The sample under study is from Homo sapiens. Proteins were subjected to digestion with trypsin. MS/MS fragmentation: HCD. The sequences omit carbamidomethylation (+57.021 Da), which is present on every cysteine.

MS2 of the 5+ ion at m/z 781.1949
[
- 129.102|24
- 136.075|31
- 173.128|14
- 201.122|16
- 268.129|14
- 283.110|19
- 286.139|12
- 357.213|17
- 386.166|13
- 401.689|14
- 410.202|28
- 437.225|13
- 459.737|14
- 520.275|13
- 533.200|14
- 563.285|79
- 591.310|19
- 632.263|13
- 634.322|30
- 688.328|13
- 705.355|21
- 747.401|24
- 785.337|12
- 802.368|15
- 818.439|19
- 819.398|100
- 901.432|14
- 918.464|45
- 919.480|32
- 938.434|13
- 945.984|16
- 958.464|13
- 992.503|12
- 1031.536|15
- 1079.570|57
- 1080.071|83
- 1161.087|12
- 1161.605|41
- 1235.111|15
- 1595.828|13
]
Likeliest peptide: KDLYANNVLSGGTTM[+15.9949]YPGIADRMQKEITALAPSTMK, probability 90%
Mass error: -1.1 ppm | Backbone bonds with an ion: 16 of 35 | Neutral mass: 3900.938 Da | Residues the ladder does not order: K1-L3, S10-M15, P17-I19, A20-K25, E26-I27, P32-K36
Labelled peaks:
[
- 129.102|24 "y1-H2O"
- 136.075|31 "imm(Y)"
- 173.128|14 "internal-LS-CO"
- 201.122|16 "internal-LS"
- 268.129|14 "internal-PST-H2O"
- 283.110|19 "n/a"
- 286.139|12 "internal-PST"
- 357.213|17 "b3"
- 386.166|13 "n/a"
- 401.689|14 "b7-NH3 2+"
- 410.202|28 "b7 2+"
- 437.225|13 "n/a"
- 459.737|14 "b8 2+"
- 520.275|13 "b4"
- 533.200|14 "n/a"
- 563.285|79 "y5"
- 591.310|19 "b5"
- 632.263|13 "n/a"
- 634.322|30 "y6"
- 688.328|13 "b6-NH3"
- 705.355|21 "b6"
- 747.401|24 "y7"
- 785.337|12 "n/a"
- 802.368|15 "b7-NH3"
- 818.439|19 "y8"
- 819.398|100 "b7"
- 901.432|14 "b8-NH3"
- 918.464|45 "b8"
- 919.480|32 "y9"
- 938.434|13 "n/a"
- 945.984|16 "y17 2+"
- 958.464|13 "n/a"
- 992.503|12 "n/a"
- 1031.536|15 "b9"
- 1079.570|57 "y20 2+"
- 1080.071|83 "y20 2+ isotope"
- 1161.087|12 "y21 2+"
- 1161.605|41 "y11"
- 1235.111|15 "n/a"
- 1595.828|13 "n/a"
]